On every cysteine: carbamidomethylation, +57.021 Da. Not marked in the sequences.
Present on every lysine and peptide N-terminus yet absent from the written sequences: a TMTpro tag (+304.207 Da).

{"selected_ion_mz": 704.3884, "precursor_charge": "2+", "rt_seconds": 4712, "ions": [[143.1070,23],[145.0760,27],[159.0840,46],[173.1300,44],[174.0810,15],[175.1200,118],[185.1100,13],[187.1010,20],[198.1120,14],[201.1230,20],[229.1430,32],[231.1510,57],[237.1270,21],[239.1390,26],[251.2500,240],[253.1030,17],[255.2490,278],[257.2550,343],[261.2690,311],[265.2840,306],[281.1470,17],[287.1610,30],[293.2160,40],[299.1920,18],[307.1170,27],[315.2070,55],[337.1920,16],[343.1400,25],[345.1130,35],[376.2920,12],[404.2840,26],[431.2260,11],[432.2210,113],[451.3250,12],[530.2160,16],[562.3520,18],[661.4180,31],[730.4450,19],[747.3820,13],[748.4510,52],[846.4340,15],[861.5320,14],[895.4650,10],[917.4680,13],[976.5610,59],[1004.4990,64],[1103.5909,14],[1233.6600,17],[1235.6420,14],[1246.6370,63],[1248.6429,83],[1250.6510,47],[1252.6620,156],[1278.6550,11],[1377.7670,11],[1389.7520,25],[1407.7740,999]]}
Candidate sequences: {"VSAVSIDGAER": "90%"}
Modified residues: only the fixed ones
Chemical formula: C53[13C]7H103N15[15N]2O21
Calculated mass: 1406.7690 Da
Share of listed intensity explained: 38%
Protein: Torsin-1A-interacting protein 1 (LOC100755074, G3H7J2)
Protein's organism: Cricetulus griseus
Precursor neutral mass: 1406.762 Da
Order taken from the database: G8-E10
Marked peaks:
y1 175.1200
y4 432.2210
y8 846.4340
y9 917.4680
y10 1004.4990
b1 404.2840
b3 562.3520
b4 661.4180
b5 748.4510
b6 861.5320
b7 976.5610
b10 1233.6600
y5-NH3 530.2160
b5-H2O 730.4450
a1 376.2920
precursor 1407.7740

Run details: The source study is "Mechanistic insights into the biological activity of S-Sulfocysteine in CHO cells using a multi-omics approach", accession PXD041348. Source organism: Cricetulus griseus. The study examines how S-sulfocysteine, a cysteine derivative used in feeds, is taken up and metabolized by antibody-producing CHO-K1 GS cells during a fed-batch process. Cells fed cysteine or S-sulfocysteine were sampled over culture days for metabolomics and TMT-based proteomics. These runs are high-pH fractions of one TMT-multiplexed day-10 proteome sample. Sample details: run type: fraction series; strain: CHO-K1 GS; material: cells; extract: tryptic peptides, high pH reversed-phase fraction; fraction: fraction 2. Proteins were subjected to digestion with trypsin. The instrument in this experiment was timsTOF Pro.